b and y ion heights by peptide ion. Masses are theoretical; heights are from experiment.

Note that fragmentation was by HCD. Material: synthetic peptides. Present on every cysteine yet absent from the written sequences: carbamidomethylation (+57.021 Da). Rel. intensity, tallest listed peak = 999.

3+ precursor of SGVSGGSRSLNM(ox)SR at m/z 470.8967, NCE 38
145.061 370 b2
175.119 333 y1
244.129 296 b3
262.151 111 y2
331.161 111 b4
512.254 74 y9²⁺
523.229 74 y4
532.236 74 b7
540.764 407 y10²⁺
575.269 74 b12²⁺
584.280 999 y11²⁺
633.815 74 y12²⁺
636.313 37 y5
662.325 111 y13²⁺
723.345 74 y6

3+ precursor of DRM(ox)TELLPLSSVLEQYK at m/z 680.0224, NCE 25
147.113 30 y1
310.176 40 y2
325.134 30 b5²⁺
381.676 110 b6²⁺
438.218 130 b7²⁺
477.251 10 y8²⁺
486.745 280 b8²⁺
543.287 80 b9²⁺
567.277 150 y4
582.319 999 y10²⁺
586.803 50 b10²⁺
638.861 40 y11²⁺
649.261 90 b5
679.853 40 b12²⁺
680.361 450 y5
736.395 10 b13²⁺
762.345 450 b6
779.430 100 y6
866.462 170 y7
875.429 969 b7
953.494 340 y8
1066.578 80 y9
1085.566 30 b9
1163.631 340 y10

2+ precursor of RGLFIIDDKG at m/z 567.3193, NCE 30
204.134 400 y2
294.187 10 b5²⁺
319.161 589 y3
327.214 50 b3
350.729 20 b6²⁺
434.188 180 y4
474.282 200 b4
529.803 40 b9²⁺
547.272 90 y5
587.366 599 b5
660.356 20 y6
700.450 549 b6
807.425 10 y7
815.477 999 b7
930.504 969 b8
977.530 10 y9

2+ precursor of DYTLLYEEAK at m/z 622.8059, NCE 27
147.113 50 y1
218.150 130 y2
279.098 450 b2
347.193 90 y3
380.145 390 b3
433.237 10 y7²⁺
476.235 210 y4
483.761 30 y8²⁺
493.229 100 b4
606.313 60 b5
639.298 779 y5
752.383 999 y6
865.467 579 y7
966.514 769 y8

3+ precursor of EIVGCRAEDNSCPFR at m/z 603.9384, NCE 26
175.119 30 y1
210.124 30 y3²⁺
243.134 150 b2
290.139 20 y4²⁺
333.655 20 y5²⁺
342.202 10 b3
419.240 240 y3
579.271 100 y4
626.280 100 y10²⁺
666.303 90 y5
706.296 100 y11²⁺
715.356 160 b6
734.806 939 y12²⁺
780.346 70 y6
784.341 999 y13²⁺
840.883 20 y14²⁺
895.373 40 y7
1024.415 10 y8

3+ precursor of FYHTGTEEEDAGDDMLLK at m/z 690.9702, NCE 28
147.113 187 y1
260.197 156 y2
311.139 62 b2
373.281 62 y3
418.682 62 b7²⁺
431.721 62 y8²⁺
448.198 94 b3
483.204 125 b8²⁺
504.321 94 y4
547.725 94 b9²⁺
549.246 62 b4
605.238 219 b10²⁺
606.267 62 b5
619.348 156 y5
707.315 125 b6
734.375 219 y6
784.295 62 b14²⁺
791.397 999 y7
836.357 250 b7
862.434 375 y8
965.400 250 b8
977.461 406 y9
1094.443 94 b9
1106.503 94 y10
1209.469 125 b10

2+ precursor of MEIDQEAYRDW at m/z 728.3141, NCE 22
205.097 110 y1
261.090 999 b2
320.124 180 y2
374.174 230 b3
476.225 310 y3
484.217 40 y7²⁺
489.201 180 b4
541.731 10 y8²⁺
568.756 50 b9²⁺
598.273 270 y9²⁺
617.260 110 b5
626.269 210 b10²⁺
639.289 350 y4
662.794 50 y10²⁺
710.326 519 y5
746.303 130 b6
817.340 90 b7
839.368 370 y6
967.427 270 y7
980.403 70 b8
1082.454 649 y8
1136.504 170 b9
1195.538 519 y9
1251.531 130 b10
1324.580 80 y10

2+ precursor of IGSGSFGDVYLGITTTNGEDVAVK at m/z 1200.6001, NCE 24
147.113 64 y1
246.181 97 y2
317.218 226 y3
416.287 97 y4
531.314 97 y5
549.267 64 b6
717.378 97 y7
721.315 193 b8
820.384 258 b9
831.421 129 y8
932.468 161 y9
983.447 258 b10
1000.005 64 y19²⁺
1033.516 226 y10
1072.031 32 y21²⁺
1096.531 354 b11
1115.547 32 y22²⁺
1134.564 806 y11
1144.058 32 y23²⁺
1153.552 129 b12
1247.648 161 y12
1266.636 226 b13
1304.669 999 y13
1367.684 64 b14
1417.753 516 y14
1580.817 451 y15
1679.885 161 y16
1794.912 32 y17
1851.933 97 y18

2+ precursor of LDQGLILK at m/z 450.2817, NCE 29
147.113 150 y1
229.118 120 b2
260.197 180 y2
357.177 60 b3
373.281 110 y3
393.740 20 y7²⁺
414.198 130 b4
486.365 30 y4
527.282 130 b5
543.386 360 y5
640.366 50 b6
671.445 240 y6
786.472 999 y7

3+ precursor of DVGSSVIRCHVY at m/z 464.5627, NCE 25
182.081 20 y1
215.103 110 b2
281.150 30 y2
517.266 30 y8²⁺
560.782 40 y9²⁺
589.293 999 y10²⁺
847.424 10 y6

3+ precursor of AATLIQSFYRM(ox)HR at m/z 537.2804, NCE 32
143.081 160 b2
175.119 140 y1
244.129 150 b3
506.743 60 y7²⁺
570.772 529 y8²⁺
627.314 999 y9²⁺
683.856 390 y10²⁺
734.380 549 y11²⁺
769.898 130 y12²⁺

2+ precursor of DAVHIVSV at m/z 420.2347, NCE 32
118.086 340 y1
187.071 60 b2
205.118 460 y2
286.140 10 b3
304.187 70 y3
423.199 999 b4
536.283 539 b5
554.330 10 y5
635.351 160 b6
722.383 50 b7